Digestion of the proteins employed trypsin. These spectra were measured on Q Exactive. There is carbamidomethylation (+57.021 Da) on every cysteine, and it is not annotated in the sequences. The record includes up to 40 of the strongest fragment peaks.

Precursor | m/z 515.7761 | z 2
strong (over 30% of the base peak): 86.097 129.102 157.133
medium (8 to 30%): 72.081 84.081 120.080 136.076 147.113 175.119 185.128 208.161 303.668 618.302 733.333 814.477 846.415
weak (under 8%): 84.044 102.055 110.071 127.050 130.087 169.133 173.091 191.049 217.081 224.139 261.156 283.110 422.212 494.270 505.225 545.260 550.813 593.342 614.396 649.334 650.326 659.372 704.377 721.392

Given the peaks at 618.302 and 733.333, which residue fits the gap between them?
The spacing comes out at 115.031. That corresponds to aspartate (D), residue mass 115.027.

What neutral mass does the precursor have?
In daltons, 1029.538, from (m/z − 1.00728) × 2.

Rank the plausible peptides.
{"ALLDIEDNK": "high"}

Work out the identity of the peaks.
84.044 is immonium E-H2O | 84.081 is immonium K-NH3 | 86.097 is immonium L/I | 102.055 is immonium E | 129.102 is y1-H2O | 130.087 is y1-NH3 | 147.113 is y1 | 157.133 is a2 | 185.128 is b2 | 261.156 is y2 | 505.225 is y4 | 618.302 is y5 | 733.333 is y6 | 846.415 is y7

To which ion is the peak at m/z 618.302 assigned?
At m/z 618.302: y5, corresponding to the last 5 residues (IEDNK), charge 1+.

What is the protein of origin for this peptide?
FAD-linked oxidase (VL15_01690, A0A0J5XGE8, Burkholderia cepacia), residues 1038 to 1046 (not unique: other genes encoding it, 22).

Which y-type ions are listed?
y1, y2, y4, y5, y6 and y7.